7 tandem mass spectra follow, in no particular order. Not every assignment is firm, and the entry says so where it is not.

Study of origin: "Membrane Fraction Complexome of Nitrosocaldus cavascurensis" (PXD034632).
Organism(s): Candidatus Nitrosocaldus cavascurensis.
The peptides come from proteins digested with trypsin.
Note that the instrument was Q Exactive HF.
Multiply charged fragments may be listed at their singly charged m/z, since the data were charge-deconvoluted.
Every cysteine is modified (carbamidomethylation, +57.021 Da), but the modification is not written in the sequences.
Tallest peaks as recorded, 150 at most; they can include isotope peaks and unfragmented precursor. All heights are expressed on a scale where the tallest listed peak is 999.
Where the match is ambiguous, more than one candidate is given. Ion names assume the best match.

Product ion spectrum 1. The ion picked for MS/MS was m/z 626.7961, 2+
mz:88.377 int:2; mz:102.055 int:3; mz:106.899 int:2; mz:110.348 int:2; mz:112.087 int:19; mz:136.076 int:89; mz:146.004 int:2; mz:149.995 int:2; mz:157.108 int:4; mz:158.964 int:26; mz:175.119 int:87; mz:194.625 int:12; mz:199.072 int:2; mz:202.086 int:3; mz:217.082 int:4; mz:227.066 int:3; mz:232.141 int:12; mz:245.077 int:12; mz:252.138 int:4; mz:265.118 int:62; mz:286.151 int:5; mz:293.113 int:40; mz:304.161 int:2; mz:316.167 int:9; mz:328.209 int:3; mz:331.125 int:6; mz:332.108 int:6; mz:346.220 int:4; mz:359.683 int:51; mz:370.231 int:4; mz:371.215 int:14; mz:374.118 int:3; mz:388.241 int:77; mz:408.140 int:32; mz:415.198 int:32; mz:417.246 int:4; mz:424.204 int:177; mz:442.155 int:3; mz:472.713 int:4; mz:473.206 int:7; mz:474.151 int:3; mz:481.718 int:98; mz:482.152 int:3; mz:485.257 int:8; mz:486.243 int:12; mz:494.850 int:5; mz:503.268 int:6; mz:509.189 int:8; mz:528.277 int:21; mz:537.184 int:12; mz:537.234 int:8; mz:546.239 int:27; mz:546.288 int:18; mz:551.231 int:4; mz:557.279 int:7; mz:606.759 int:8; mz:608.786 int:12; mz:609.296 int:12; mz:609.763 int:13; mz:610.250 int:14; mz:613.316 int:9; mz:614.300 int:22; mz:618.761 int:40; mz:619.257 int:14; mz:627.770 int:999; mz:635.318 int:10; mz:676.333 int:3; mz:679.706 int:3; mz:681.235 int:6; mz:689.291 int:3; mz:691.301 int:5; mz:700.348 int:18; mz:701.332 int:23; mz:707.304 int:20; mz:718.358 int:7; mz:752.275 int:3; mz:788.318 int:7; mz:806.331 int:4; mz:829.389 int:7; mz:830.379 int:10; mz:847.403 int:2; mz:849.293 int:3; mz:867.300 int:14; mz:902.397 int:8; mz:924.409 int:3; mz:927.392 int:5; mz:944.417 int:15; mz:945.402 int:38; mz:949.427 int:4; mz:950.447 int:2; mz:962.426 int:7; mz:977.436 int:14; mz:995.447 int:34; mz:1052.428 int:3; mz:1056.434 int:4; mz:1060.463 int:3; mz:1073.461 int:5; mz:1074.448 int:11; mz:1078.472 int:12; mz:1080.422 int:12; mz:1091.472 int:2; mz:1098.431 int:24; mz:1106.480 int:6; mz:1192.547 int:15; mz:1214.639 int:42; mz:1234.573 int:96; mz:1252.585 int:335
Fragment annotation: -
Candidate peptides: unknown

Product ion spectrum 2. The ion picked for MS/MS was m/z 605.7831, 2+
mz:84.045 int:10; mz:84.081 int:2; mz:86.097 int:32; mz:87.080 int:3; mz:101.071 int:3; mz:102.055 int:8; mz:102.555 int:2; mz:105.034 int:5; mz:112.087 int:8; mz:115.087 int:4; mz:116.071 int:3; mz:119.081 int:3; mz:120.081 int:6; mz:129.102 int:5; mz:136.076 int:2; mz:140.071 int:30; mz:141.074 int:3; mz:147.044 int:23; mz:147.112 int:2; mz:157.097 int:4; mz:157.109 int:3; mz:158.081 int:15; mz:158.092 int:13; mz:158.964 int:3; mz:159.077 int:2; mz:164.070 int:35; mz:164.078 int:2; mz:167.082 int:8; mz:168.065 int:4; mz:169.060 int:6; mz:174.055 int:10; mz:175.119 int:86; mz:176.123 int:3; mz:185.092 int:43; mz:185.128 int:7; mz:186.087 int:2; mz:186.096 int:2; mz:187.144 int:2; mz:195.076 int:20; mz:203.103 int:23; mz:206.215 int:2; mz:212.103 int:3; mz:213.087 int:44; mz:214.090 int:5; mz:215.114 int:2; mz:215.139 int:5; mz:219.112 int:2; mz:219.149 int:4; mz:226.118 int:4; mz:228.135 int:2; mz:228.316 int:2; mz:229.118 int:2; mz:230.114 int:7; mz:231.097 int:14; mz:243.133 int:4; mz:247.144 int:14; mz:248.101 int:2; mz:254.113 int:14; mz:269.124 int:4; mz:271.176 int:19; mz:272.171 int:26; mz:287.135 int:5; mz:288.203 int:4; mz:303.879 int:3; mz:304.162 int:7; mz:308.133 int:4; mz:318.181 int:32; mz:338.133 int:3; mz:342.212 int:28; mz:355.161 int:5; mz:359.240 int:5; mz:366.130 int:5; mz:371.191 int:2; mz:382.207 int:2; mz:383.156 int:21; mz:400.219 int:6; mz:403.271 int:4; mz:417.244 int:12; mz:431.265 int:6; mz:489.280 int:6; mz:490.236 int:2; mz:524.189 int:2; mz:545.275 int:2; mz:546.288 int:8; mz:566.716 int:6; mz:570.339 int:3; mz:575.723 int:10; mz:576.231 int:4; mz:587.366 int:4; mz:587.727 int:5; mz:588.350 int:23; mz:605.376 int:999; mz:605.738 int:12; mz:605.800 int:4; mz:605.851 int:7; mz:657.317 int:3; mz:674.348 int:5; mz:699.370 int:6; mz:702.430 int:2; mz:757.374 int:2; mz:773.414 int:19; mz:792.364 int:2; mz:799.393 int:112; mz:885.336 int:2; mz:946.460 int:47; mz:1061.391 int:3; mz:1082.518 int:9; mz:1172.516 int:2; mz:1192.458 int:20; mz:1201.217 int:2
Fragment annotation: y1 at 175.119; y2 at 304.162; y4 at 546.288; b3 at 366.130; y1-H2O at 157.109; y1-NH3 at 158.092; y2-NH3 at 287.135; b5-H2O at 576.231; a3 at 338.133; immonium E-H2O at 84.045; immonium L/I at 86.097; immonium E at 102.055; immonium R-NH3 at 112.087; immonium Y at 136.076; y1 isotope at 176.123
Candidate peptides: {"DSYIDAIEER": "70%", "other": "30%"}

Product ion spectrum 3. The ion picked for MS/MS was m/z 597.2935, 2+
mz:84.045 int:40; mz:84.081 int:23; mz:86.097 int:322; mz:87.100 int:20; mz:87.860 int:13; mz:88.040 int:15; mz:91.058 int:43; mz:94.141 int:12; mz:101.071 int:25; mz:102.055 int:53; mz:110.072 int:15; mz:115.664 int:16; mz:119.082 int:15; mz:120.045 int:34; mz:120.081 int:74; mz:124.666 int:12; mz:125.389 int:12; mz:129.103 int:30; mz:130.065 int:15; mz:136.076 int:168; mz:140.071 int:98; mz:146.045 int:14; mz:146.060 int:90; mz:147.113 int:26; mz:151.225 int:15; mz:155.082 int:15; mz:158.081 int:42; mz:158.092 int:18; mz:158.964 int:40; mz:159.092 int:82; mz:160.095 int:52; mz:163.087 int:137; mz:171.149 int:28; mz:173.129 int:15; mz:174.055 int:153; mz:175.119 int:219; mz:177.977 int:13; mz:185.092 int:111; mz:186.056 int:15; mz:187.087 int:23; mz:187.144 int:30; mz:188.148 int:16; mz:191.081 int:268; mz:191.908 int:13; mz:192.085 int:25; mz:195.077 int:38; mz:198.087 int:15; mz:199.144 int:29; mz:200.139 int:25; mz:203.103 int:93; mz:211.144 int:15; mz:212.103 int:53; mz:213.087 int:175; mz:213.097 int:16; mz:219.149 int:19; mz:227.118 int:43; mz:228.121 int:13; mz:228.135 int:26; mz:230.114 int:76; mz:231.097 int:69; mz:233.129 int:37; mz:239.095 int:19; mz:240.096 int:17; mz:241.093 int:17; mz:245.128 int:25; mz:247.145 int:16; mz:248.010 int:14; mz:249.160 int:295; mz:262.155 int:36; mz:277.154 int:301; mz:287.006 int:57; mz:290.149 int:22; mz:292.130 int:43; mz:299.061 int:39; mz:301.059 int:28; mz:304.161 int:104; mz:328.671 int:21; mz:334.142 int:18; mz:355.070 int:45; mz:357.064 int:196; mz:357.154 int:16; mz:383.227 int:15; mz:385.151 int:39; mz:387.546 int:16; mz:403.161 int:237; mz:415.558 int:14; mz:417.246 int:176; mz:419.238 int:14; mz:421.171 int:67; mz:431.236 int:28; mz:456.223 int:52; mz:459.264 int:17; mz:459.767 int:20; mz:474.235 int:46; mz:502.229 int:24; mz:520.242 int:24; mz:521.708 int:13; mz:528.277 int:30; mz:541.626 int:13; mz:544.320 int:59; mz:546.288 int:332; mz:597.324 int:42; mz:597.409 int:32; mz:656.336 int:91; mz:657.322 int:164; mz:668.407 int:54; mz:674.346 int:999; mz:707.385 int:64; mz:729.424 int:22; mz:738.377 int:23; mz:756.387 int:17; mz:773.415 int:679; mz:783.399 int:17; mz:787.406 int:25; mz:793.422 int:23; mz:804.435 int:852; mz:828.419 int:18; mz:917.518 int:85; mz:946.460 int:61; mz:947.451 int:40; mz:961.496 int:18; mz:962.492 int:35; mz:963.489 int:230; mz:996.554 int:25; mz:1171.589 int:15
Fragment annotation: -
Candidate peptides: not identified

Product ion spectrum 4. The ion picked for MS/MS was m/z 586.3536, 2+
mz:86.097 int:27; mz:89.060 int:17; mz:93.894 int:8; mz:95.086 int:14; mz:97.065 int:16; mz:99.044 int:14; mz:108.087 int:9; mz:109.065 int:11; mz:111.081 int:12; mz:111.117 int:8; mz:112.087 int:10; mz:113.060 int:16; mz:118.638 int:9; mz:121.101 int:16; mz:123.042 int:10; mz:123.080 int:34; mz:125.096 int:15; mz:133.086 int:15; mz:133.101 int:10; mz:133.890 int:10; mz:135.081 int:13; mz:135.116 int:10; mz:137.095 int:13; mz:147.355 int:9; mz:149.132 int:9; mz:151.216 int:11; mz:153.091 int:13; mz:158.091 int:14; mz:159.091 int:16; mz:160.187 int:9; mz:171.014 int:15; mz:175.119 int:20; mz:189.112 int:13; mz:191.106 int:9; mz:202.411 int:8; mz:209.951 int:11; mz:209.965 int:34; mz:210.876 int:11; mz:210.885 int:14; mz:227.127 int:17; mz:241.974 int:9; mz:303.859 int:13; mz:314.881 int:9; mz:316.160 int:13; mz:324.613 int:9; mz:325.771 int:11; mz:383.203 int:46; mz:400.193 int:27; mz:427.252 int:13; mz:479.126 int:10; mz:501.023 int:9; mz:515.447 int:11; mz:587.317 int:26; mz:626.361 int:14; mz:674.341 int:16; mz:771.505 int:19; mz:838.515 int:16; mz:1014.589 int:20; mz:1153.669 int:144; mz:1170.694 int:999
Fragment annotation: -
Candidate peptides: no reliable match

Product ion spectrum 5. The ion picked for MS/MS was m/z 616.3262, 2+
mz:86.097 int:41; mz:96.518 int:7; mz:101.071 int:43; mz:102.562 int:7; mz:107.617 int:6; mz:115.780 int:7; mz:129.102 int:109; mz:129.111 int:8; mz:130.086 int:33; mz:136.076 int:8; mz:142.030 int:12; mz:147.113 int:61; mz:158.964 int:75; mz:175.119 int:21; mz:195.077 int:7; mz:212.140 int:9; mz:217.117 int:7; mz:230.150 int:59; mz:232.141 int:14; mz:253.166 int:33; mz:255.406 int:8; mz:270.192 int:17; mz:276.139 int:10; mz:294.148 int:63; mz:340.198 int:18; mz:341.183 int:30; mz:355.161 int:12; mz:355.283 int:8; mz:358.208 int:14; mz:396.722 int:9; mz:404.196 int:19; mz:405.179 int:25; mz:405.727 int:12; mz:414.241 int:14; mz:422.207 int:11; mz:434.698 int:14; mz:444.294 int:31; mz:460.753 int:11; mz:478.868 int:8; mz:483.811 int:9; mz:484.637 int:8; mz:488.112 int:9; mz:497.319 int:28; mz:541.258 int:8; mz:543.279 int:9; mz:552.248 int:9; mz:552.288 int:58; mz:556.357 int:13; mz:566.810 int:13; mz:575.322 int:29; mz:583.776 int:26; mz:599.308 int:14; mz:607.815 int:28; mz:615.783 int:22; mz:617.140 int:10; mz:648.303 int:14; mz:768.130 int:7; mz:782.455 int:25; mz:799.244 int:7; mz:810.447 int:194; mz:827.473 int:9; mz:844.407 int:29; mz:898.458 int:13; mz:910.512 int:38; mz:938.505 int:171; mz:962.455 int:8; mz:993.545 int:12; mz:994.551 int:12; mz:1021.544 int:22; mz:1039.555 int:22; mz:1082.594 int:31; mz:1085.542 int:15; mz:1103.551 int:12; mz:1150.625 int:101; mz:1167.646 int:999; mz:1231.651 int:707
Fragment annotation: y1 at 147.113; y2 at 294.148; y3 at 422.207; y5 at 648.303; y8 at 962.455; b2 at 270.192; b4 at 497.319; b7 at 810.447; b7++ at 405.727; b8 at 938.505; b9 at 1085.542; b9++ at 543.279; y1-H2O at 129.102; y1-NH3 at 130.086; y2-CH4SO at 230.150; y2-H2O at 276.139; y3-CH4SO at 358.208; y3-H2O at 404.196; y3-NH3 at 405.179; y8-CH4SO at 898.458; b2-NH3 at 253.166; b7-H2O++ at 396.722; b8-H2O++ at 460.753; b9-CH4SO at 1021.544; a3 at 355.283; a7 at 782.455; a8 at 910.512; parent-NH3++ at 607.815; parent at 1231.651; int. PEQ at 355.161; immonium L/I at 86.097; immonium Q at 101.071; immonium R at 129.111
Candidate peptides: {"IRINSPEQM(+15.99)K": "99%"}
Modifications: oxidation on M9; Formula: C51H90N16O17S; Monoisotopic mass: 1230.6391 Da; Precursor error: -1.0 ppm; Stretches of unproven order: I1-R2, I3-N4, P6-E7

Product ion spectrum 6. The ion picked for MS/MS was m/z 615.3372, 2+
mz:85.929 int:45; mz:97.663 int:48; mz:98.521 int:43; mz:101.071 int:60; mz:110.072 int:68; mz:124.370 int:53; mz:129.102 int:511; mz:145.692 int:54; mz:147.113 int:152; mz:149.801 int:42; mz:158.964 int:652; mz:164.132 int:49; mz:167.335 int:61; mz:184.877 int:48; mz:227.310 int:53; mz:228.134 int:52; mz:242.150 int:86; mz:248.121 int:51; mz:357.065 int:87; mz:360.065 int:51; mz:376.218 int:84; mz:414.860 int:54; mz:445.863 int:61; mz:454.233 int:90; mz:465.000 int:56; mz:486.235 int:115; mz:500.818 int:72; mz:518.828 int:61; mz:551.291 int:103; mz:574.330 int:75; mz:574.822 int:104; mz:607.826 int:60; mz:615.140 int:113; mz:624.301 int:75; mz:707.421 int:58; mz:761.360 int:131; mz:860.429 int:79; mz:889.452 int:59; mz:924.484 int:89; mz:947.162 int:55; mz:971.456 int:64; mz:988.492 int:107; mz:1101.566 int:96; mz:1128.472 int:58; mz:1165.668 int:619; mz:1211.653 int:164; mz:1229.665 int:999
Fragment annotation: y1 at 147.113; y3 at 376.218; y5 at 624.301; y6 at 761.360; y7 at 860.429; y8 at 988.492; y9 at 1101.566; y9++ at 551.291; b6 at 707.421; y1-H2O at 129.102; y8-CH4SO at 924.484; y8-NH3 at 971.456; y8-NH3++ at 486.235; parent at 1229.665; immonium Q at 101.071; immonium H at 110.072
Candidate peptides: {"KLQVHTM(+15.99)TQK": "99%"}
Modifications: oxidation on M7; Formula: C52H92N16O16S; Monoisotopic mass: 1228.6598 Da; Precursor error: +0.0 ppm; Stretches of unproven order: T8-Q9

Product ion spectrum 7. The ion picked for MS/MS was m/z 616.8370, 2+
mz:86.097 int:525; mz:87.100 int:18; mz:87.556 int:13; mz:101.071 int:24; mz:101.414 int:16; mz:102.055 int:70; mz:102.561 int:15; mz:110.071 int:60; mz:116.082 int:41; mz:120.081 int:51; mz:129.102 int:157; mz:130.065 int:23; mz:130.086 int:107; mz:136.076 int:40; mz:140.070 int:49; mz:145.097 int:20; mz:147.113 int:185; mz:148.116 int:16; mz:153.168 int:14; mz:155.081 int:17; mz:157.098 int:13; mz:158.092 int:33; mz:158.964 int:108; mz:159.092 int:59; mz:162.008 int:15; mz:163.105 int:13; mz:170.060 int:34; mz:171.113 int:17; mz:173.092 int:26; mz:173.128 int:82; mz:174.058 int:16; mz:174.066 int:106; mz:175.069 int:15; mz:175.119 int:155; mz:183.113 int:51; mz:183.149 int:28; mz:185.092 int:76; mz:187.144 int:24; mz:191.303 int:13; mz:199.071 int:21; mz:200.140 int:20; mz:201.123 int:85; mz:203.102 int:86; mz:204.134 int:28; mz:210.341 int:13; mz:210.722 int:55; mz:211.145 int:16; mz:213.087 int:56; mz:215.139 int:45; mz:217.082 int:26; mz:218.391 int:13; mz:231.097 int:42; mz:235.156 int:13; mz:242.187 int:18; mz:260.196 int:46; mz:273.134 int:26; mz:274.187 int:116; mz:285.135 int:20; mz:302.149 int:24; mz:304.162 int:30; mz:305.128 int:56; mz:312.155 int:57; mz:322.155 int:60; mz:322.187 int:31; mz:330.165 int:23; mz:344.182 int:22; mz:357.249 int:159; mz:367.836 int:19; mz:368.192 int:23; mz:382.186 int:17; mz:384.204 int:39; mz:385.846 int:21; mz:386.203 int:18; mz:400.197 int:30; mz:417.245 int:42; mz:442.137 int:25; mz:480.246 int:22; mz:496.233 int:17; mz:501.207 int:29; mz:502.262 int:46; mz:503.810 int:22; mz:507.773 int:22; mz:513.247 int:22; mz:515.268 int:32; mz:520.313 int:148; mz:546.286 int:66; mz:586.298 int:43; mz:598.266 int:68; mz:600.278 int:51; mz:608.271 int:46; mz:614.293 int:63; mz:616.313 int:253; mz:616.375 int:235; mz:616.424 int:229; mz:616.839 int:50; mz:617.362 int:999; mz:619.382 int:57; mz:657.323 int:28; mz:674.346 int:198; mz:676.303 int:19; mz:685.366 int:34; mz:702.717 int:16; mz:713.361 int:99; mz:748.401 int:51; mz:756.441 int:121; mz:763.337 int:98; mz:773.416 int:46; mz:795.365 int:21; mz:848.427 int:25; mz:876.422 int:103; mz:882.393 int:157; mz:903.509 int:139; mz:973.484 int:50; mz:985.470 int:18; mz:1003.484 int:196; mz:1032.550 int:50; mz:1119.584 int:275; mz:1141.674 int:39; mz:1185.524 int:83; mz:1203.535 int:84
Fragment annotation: y1 at 147.113; y2 at 260.196; y3 at 357.249; y4 at 520.313; y5 at 619.382; y6 at 756.441; y7 at 903.509; y8 at 1032.550; y9 at 1119.584; b2 at 201.123; b3 at 330.165; b5 at 614.293; b6 at 713.361; b7 at 876.422; b8 at 973.484; y1-H2O at 129.102; y1-NH3 at 130.086; y2-H2O at 242.187; y8-H2O++ at 507.773; b2-H2O at 183.113; b3-H2O at 312.155; a2 at 173.128; a5 at 586.298; a6 at 685.366; a7 at 848.427; parent++ at 616.839; int. PL-CO at 183.149; int. SE-H2O at 199.071; int. PL at 211.145; int. SE at 217.082; int. FH at 285.135; int. FHV at 384.204; int. HVY at 400.197; int. SEFH at 501.207; int. EFHV at 513.247; immonium L/I at 86.097; immonium E at 102.055; immonium H at 110.071; immonium F at 120.081; immonium Y at 136.076; immonium L/I isotope at 87.100; y1 isotope at 148.116
Candidate peptides: {"ISEFHVYPLK": "99%"}
Modifications: none; Formula: C60H89N13O15; Monoisotopic mass: 1231.6601 Da; Precursor error: -0.5 ppm; Stretches of unproven order: none